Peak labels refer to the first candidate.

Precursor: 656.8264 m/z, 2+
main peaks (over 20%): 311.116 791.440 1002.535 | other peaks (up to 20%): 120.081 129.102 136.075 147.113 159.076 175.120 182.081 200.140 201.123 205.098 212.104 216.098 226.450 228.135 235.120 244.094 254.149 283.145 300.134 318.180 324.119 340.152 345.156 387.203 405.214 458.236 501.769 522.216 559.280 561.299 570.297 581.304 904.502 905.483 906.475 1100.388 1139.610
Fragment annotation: 120.081 is F immonium; 159.076 is int. SA; 175.120 is y1; 212.104 is int. PN; 235.120 is int. HP; 311.116 is b2; 501.769 is y9 2+; 522.216 is b4; 561.299 is y10-H2O 2+; 570.297 is y10 2+; 581.304 is y5; 791.440 is y7; 905.483 is y8; 1002.535 is y9; 1139.610 is y10
Possible sequences:
#1 (ac)-MHPNPLTFSAR (99%)
PTMs: acetylation on the N-terminus
Precursor error: -0.9 ppm
Precursor neutral mass: 1311.638 Da
Stretches of unproven order: P5-L6, T7-A10

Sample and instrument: Recorded for this sample: organism: Mycobacterium smegmatis; material: cell lysate immunoprecipitate; treatment: anti-FLAG pull-down; time: 12 h growth. The enzyme used for digestion was trypsin. Acquisition: HCD on orbitrap.